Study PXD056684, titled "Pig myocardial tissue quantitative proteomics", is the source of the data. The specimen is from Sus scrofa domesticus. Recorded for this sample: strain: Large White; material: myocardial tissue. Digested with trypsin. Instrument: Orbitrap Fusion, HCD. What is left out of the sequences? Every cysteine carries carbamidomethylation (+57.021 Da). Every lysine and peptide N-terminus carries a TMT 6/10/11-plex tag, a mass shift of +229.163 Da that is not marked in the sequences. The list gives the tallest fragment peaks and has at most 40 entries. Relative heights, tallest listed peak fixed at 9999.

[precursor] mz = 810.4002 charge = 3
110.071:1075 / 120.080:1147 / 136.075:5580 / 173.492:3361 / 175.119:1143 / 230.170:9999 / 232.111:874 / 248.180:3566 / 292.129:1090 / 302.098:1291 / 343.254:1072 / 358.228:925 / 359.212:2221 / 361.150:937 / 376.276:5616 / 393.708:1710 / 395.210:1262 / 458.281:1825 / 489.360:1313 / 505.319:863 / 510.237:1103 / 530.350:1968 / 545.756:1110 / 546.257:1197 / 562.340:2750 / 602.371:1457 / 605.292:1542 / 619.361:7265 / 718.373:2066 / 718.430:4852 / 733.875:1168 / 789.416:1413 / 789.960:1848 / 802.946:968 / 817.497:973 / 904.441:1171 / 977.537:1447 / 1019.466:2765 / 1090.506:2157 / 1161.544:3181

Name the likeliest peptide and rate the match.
{"QCSLADDAAYQCVVGGEK": "99%"}

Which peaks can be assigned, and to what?
136.08: Y immonium
230.17: intact tag
292.13: internal YQ
302.10: internal ADD
358.23: b1
376.28: y1
505.32: y2
562.34: y3
605.29: b3
619.36: y4
718.37: b4
718.43: y5
789.42: b5
817.50: y6
904.44: b6
977.54: y7
1019.47: b7
1090.51: b8
1161.54: b9

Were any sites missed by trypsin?
No, none.

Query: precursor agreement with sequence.
Since the calculated m/z is 810.3996, the error works out to +0.8 ppm.